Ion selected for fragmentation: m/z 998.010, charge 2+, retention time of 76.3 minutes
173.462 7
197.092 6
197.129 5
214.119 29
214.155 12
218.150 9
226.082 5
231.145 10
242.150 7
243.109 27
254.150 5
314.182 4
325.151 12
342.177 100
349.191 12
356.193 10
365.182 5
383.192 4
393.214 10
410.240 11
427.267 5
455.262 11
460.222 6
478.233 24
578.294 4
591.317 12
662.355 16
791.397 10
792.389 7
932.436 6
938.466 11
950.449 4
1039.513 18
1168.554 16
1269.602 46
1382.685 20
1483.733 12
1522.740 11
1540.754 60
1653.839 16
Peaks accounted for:
* 218.150 = y2
* 349.191 = y3
* 478.233 = y4
* 591.317 = y5
* 662.355 = y6
* 791.397 = y7
* 938.466 = y8
* 1039.513 = y9
* 1168.554 = y10
* 1269.602 = y11
* 1382.685 = y12
* 1483.733 = y13
* 1540.754 = y14
* 1653.839 = y15
* 214.119 = b2
* 342.177 = b3
* 455.262 = b4
* 460.222 = y4-H2O
* 1522.740 = y14-H2O
* 197.092 = b2-NH3
* 325.151 = b3-NH3
* 314.182 = a3
* 427.267 = a4
* 214.155 = internal QI-CO
* 242.150 = internal QI
* 243.109 = internal NQ
* 356.193 = internal NQI
Candidates, best first:
1) VNQIGTLTETFEAIEMAK	high
Theoretical neutral mass: 1994.0030 Da | Intensity explained: 86% | Backbone bonds with an ion: 15 of 17 | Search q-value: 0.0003

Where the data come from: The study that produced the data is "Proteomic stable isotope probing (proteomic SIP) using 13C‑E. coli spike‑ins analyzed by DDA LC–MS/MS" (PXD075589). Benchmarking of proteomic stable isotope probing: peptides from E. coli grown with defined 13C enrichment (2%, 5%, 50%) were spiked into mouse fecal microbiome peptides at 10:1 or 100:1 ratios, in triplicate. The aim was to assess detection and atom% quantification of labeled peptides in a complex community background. For digestion, trypsin was used. Data were collected with HCD fragmentation on Orbitrap Fusion.